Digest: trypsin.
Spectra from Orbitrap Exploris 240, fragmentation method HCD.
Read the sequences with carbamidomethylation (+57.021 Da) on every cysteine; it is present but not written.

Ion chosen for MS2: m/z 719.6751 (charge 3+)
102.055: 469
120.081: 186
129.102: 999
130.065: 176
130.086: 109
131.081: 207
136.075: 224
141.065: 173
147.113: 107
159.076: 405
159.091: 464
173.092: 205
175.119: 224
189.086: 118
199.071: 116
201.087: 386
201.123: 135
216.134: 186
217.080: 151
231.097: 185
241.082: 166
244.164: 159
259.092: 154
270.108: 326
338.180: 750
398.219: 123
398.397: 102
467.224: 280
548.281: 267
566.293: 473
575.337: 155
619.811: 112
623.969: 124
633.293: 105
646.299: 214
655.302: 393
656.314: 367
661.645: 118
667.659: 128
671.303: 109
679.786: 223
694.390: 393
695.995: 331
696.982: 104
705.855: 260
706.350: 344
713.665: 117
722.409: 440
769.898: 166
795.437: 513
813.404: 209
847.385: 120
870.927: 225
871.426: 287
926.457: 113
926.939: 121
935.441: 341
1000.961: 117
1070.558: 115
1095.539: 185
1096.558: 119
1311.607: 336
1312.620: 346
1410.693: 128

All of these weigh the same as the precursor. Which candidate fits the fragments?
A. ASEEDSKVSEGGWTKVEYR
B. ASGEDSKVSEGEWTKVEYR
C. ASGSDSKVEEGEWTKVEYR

A

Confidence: 99%
Matched peaks: y_2 = 338.180, y_6 = 795.437, y_4 = 566.293, immonium E = 102.055, immonium W = 159.091, b_2 = 159.076, y_5 = 694.390, y_11++ = 656.314, y_11 isotope = 1312.620, y_12++ isotope = 706.350, y_16++ = 935.441, y_11 = 1311.607, y_18+++ = 695.995, b_3-H2O = 270.108, y_15++ isotope = 871.426, y_3 = 467.224, y_9++ = 548.281, y_12++ = 705.855, y_15++ = 870.927, immonium Y = 136.075, y_1 = 175.119, y_14++ = 813.404, a_2 = 131.081, int SK = 216.134, y_9 = 1095.539, int EE-CO = 231.097, b_2-H2O = 141.065, int EE-H2O = 241.082, y_13++ = 769.898, int EE = 259.092, int SE = 217.080, y_12 = 1410.693, y_16+++ = 623.969, y_6++ = 398.219, y_16-NH3++ = 926.939, int SE-CO = 189.086, prec-H2O+++ = 713.665, int SE-H2O = 199.071, y_16-H2O++ = 926.457